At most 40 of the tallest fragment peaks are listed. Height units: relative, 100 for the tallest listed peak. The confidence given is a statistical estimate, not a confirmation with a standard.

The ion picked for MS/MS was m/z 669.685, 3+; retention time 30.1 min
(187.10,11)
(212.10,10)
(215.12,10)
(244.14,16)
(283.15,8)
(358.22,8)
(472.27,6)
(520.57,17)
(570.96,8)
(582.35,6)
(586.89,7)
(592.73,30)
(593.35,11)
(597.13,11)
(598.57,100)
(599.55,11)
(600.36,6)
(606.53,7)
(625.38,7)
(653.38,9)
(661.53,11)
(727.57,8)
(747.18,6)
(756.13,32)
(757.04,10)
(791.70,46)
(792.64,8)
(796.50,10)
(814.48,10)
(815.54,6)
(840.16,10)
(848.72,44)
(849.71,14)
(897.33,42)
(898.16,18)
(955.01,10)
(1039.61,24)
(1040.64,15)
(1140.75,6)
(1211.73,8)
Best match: VDPNAGLEATPKDVIENPK (firm)
Modified residues: none | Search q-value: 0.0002 | Neutral mass: 2006.033 Da | Residues the ladder does not order: V1-D2, L7-E8, P11-K12, D13-E16, P18-K19
Ions assigned: 598.57: y17³⁺ | 791.70: y15²⁺ | 848.72: y16²⁺ | 897.33: y17²⁺ | 756.13: y14²⁺ | 1039.61: y9 | 520.57: y9²⁺ | 244.14: y2 | 1040.64: y9+i | 187.10: a2 | 796.50: b8 | 215.12: b2 | 814.48: y7 | 727.57: y13²⁺ | 1211.73: y11 | 358.22: y3 | 570.96: y10²⁺ | 606.53: y11²⁺ | 747.18: y14-H2O²⁺ | 1140.75: y10 | 815.54: y7+i | 582.35: y5-H2O

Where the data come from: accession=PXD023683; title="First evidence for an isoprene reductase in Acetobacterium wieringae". Protease for the digest: trypsin. The instrument was Orbitrap Fusion Lumos, and the fragmentation method was HCD. Fragment tolerance: 0.5 m/z.